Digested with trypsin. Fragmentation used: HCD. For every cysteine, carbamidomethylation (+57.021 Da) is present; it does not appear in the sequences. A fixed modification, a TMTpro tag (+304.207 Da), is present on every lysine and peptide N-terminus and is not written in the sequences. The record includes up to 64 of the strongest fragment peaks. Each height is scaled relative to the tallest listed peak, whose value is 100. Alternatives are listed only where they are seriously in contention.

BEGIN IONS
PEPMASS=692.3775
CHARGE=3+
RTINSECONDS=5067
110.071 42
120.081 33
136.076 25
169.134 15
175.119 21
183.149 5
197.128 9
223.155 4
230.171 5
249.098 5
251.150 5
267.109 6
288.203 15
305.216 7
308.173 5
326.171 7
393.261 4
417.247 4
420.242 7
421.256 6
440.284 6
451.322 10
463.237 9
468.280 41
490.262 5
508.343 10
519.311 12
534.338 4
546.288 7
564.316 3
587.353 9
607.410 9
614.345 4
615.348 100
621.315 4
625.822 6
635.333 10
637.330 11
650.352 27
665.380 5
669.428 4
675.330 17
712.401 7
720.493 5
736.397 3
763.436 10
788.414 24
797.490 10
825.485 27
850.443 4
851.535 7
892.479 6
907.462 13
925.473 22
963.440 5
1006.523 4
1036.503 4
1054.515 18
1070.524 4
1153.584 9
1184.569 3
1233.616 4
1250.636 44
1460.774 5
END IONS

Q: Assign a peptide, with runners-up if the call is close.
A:
1. YFPIPVEHLEEEIR (secure, 99%)

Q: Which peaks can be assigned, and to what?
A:
- 110.07: imm(H)
- 120.08: imm(F)
- 136.08: imm(Y)
- 169.13: int PV-CO
- 175.12: y1
- 197.13: int PV
- 223.16: int HL-CO
- 249.10: int EH-H2O
- 251.15: int HL
- 267.11: int EH
- 288.20: y2
- 305.22: intact tag
- 326.17: int PVE
- 417.25: y3
- 440.28: a1
- 463.24: y7^2
- 468.28: b1
- 546.29: y4
- 587.35: a2
- 615.35: b2
- 625.82: y10^2
- 675.33: y5
- 712.40: b3
- 788.41: y6
- 797.49: a4
- 825.49: b4
- 907.46: y7-H2O
- 925.47: y7
- 1036.50: y8-H2O
- 1054.52: y8
- 1153.58: y9
- 1233.62: y10-NH3
- 1250.64: y10
- 1460.77: y12

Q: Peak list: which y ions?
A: y1, y2, y3, y4, y5, y6, y7, y8, y9, y10 and y12.

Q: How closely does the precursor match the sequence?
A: The calculated m/z is 692.3759, so the error is +2.3 ppm.

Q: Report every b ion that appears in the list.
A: b1, b2, b3 and b4.

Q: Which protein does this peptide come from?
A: Receptor-type tyrosine-protein phosphatase epsilon (PTPRE, P23469), residues 112 to 125.